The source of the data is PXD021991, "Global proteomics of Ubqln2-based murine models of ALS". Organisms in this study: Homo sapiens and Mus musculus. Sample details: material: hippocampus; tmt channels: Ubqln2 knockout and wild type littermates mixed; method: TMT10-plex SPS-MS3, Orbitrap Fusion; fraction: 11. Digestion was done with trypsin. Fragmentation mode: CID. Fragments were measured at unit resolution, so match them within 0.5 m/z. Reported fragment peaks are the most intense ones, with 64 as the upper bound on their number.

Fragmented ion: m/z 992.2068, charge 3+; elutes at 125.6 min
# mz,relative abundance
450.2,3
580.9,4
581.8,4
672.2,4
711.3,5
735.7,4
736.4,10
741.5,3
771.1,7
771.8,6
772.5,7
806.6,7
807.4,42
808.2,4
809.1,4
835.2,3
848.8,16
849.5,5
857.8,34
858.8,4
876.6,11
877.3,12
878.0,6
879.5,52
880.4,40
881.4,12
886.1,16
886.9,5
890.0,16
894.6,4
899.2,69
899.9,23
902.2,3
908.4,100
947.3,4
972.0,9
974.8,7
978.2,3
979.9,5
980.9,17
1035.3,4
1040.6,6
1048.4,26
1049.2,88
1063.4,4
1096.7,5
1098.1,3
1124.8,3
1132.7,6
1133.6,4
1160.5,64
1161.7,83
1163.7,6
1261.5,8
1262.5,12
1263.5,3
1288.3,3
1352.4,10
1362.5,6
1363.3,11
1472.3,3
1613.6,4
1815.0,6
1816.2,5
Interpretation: (+229.16)-ERPPTELSTTEAATTPALPAPTLQPR - good
Chemical formula: C127[13C]4H217N34[15N]O43 | Calculated mass: 2973.5974 Da | Mass error: +0.4 ppm | Intensity explained: 47% | Bonds covered: 9 of 25 | Protein: Muscarinic acetylcholine receptor M4 (Chrm4, P32211) | Position in protein: 306-331 | Neutral mass: 2973.599 Da
Assignments: 908.4 = b15 2+; 899.2 = b15-H2O 2+ or b15-NH3 2+; 1160.5 = y11; 879.5 = y8; 807.4 = b13 2+; 857.8 = b14 2+; 1048.4 = b18 2+; 848.8 = b14-NH3 2+ or b14-H2O 2+; 1352.4 = b24 2+; 1261.5 = y12; 1132.7 = b20 2+; 1362.5 = y13; 711.3 = y6; 735.7 = b11 2+; 580.9 = y11 2+; 1063.4 = y10; 947.3 = b16-H2O 2+; 1288.3 = b23 2+